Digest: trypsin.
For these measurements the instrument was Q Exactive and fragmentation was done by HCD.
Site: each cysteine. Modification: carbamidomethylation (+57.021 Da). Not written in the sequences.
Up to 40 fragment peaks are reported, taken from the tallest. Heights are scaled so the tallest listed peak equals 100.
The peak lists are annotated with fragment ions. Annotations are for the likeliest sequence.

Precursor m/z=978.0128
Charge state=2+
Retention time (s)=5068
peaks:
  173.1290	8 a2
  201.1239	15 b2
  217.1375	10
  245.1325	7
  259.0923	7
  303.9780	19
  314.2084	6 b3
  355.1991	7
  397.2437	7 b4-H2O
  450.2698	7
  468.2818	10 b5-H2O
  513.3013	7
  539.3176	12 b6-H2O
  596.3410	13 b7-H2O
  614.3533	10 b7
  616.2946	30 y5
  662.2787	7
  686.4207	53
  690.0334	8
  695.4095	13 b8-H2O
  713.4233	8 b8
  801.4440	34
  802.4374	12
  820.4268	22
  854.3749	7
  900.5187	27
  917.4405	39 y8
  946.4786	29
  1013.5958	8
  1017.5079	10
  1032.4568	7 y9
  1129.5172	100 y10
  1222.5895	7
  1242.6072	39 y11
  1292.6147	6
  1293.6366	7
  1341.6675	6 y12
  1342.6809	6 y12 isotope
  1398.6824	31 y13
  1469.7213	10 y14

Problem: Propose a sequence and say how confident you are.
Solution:
1) TVLTAAGVLPDGPFPQDEK (99%)
Probable second peptide in the scan: MLTGSGDPKEEEEEEEELVDPLTTVR, 3+, precursor 978.13. Ions: b2 245.1325, b7 662.2787, y6 686.4207, y7 801.4440, y8 900.5187, y9 1013.5958